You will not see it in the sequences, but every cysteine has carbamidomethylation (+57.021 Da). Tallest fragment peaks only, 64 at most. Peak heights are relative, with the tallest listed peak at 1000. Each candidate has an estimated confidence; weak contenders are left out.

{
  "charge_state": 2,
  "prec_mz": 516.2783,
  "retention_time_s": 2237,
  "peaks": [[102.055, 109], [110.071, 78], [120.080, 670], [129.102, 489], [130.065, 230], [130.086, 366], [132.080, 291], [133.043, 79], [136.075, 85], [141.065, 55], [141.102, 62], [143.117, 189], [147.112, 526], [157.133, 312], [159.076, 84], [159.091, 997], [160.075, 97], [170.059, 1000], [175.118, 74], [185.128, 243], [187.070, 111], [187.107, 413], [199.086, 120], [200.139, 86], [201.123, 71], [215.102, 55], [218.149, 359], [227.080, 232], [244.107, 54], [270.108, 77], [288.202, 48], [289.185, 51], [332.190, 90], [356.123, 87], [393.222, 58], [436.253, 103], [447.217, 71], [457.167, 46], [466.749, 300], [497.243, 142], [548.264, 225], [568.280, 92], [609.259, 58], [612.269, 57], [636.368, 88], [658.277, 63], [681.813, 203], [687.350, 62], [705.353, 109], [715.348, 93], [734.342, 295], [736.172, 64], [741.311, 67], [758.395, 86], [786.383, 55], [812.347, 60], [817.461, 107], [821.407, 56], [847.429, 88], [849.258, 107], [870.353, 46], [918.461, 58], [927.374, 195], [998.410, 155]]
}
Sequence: LAIWTDNAK, probability 99%
Theoretical neutral mass: 1030.5447 Da
Bonds covered: 8 of 8
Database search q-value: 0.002
Protein: Eukaryotic translation initiation factor 4E-1A-like (LOC116296743, A0A6P8HZ20)
Location: 165-173
Neutral mass: 1030.542 Da
Order not fixed by the main ion series: none
Labelled peaks: 147.112 y1, 218.149 y2, 332.190 y3, 447.217 y4, 548.264 y5, 734.342 y6, 847.429 y7, 918.461 y8, 185.128 b2, 129.102 y1-H2O, 130.086 y1-NH3, 200.139 y2-H2O, 201.123 y2-NH3, 157.133 a2, 159.091 Imm-W

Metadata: Species: Actinia fragacea. Digestion of the proteins employed trypsin. MS2 spectra: HCD, acquired on Q Exactive HF.